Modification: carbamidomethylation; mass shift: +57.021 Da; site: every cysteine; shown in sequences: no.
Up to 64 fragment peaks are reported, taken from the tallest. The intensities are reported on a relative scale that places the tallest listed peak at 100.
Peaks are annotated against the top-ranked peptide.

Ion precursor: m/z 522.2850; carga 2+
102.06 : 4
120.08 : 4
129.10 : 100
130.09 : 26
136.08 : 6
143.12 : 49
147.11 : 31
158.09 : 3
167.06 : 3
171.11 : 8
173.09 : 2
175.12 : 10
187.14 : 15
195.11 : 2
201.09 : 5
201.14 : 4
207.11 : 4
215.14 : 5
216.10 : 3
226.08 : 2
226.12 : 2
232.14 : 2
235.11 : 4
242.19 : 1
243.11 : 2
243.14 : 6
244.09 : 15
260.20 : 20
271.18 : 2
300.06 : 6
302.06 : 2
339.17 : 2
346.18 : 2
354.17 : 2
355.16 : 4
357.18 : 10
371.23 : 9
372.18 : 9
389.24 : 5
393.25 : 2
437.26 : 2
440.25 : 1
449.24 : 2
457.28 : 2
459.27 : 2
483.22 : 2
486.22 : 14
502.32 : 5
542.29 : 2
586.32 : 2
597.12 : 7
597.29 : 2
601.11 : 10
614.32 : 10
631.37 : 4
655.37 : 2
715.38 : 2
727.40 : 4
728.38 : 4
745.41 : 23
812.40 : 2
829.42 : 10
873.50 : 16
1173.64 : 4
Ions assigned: 175.12 y(1); 232.14 y(2); 346.18 y(3); 459.27 y(4); 715.38 y(6); 829.42 y(7); 215.14 b(2); 158.09 y(1)-NH3; 812.40 y(7)-NH3; 187.14 a(2)
Suggested sequence: TLNQQLNGR
Confidence: 90%
PTMs: none
Monoisotopic mass: 1042.5520 Da
Backbone bonds with an ion: 6 of 8
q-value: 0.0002
Precursor neutral mass: 1042.555 Da
Order not fixed by the main ion series: T1-L2
Probable second peptide in the scan: AVKNEIEIK [z=2] - 147.11 y(1); 171.11 b(2); 260.20 y(2); 389.24 y(3); 502.32 y(4); 542.29 b(5); 631.37 y(5); 745.41 y(6); 873.50 y(7)

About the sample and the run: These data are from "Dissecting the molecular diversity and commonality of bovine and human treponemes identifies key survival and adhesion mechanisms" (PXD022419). Conditions of this sample: material: cell pellet. Proteolytic enzyme: trypsin. The experiment used Q Exactive as its mass spectrometer.